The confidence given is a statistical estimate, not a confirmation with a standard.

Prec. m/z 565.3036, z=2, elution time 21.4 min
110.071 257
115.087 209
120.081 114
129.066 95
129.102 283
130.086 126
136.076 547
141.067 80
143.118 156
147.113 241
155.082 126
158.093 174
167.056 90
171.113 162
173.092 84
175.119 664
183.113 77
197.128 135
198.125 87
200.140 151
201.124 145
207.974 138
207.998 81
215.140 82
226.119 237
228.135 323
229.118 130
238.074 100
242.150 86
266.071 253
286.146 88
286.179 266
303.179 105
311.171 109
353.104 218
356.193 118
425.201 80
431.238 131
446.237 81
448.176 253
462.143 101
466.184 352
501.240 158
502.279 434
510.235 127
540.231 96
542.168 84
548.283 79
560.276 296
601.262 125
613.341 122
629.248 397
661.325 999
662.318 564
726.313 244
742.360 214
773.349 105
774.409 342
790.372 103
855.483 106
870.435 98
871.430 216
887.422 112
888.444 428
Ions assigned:
y1	175.119
y2	303.179
y3	431.238
y4	560.276
y5	661.325
y6	774.409
y7	888.444
b2	129.066
b3	242.150
b4	356.193
y1-NH3	158.093
y7-H2O	870.435
y7-NH3	871.430
Leading candidate: AGLNLTEQQR
Estimated confidence: near certain
Close rivals: n/a
Molecular formula: C46H80N16O17
Theoretical neutral mass: 1128.5887 Da
Precursor mass error: +3.5 ppm
Cleavages seen: 8 of 9
Neutral mass: 1128.593 Da
Peptide ends: one end was not made by the enzyme
Order not shown by the fragments: A1-G2

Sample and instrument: The protease here was trypsin. Fragmentation by HCD; spectra measured on Q Exactive.